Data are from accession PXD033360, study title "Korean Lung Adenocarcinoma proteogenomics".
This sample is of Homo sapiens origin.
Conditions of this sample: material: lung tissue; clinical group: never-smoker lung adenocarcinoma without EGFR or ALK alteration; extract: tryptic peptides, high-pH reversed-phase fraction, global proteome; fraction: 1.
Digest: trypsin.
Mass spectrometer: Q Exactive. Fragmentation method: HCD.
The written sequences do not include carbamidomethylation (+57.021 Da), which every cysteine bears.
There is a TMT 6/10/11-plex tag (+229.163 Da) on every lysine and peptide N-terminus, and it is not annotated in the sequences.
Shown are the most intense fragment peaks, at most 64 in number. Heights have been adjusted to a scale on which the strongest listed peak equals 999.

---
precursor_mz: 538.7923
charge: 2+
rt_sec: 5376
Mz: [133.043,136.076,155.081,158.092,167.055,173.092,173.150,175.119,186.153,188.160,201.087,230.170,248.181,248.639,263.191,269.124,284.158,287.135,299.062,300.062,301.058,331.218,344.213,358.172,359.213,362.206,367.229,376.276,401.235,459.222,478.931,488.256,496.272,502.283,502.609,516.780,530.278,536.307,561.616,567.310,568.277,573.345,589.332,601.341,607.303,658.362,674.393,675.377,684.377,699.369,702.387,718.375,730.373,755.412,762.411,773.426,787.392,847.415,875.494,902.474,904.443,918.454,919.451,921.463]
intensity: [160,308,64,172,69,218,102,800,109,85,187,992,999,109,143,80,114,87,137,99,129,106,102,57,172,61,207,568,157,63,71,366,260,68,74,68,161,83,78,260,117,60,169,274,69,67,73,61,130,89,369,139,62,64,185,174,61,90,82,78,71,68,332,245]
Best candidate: EELTAER (99%)
PTMs: only the fixed ones
Chemical formula: C42[13C]4H78N11[15N]O17
Calculated monoisotopic mass: 1075.5712 Da
Precursor error: -1.1 ppm
Backbone bonds with an ion: 6 of 6
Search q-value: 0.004
Species: Homo sapiens
Neutral mass: 1075.570 Da
Annotation: 175.119 y1, 589.332 y5, 718.375 y6, 359.213 b1, 488.256 b2, 601.341 b3, 702.387 b4, 773.426 b5, 902.474 b6, 158.092 y1-NH3, 287.135 y2-NH3, 358.172 y3-NH3, 459.222 y4-NH3, 684.377 b4-H2O, 755.412 b5-H2O, 331.218 a1, 573.345 a3, 674.393 a4, 530.278 prec-NH3^2, 230.170 intact tag